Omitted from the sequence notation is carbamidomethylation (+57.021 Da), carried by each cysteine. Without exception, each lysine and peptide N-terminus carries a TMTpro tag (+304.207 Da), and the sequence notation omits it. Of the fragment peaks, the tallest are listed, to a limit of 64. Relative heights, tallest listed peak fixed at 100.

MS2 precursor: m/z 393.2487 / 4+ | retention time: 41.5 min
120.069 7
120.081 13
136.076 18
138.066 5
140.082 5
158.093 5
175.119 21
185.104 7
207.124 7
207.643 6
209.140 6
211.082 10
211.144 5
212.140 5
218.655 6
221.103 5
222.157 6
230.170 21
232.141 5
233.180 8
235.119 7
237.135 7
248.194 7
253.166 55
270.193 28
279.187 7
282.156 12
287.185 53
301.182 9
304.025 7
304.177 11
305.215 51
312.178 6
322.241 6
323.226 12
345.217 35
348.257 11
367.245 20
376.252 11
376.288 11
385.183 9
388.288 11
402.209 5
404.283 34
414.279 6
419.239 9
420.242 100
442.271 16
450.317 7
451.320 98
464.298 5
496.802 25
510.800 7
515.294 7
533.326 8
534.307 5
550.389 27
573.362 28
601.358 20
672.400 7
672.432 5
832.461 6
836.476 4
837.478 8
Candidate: DIRPPHVK, probability 99%
Mods: only the fixed ones; Formula: C59[13C]14H122N16[15N]4O17; Monoisotopic mass: 1568.9648 Da; Precursor mass error: +0.6 ppm; Share of listed intensity explained: 38%; Bonds covered: 6 of 7
Explained peaks:
- whole tag, 305.215
- b3^2+, 345.217
- internal IRP, 367.245
- b1, 420.242
- b5^2+, 442.271
- y1, 451.320
- internal IRPP, 464.298
- b6^2+, 510.800
- b2, 533.326
- y2, 550.389
- b3-NH3, 672.400

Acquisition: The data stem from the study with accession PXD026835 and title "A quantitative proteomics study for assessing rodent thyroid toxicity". Sample source (organism): Rattus norvegicus. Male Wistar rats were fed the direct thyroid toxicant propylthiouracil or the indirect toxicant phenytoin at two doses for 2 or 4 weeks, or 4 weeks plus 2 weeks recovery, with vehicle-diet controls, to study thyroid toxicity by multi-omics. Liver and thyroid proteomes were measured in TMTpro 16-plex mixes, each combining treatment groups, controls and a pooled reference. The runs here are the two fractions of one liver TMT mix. Digested with trypsin. MS2 spectra: HCD, acquired on Q Exactive HF.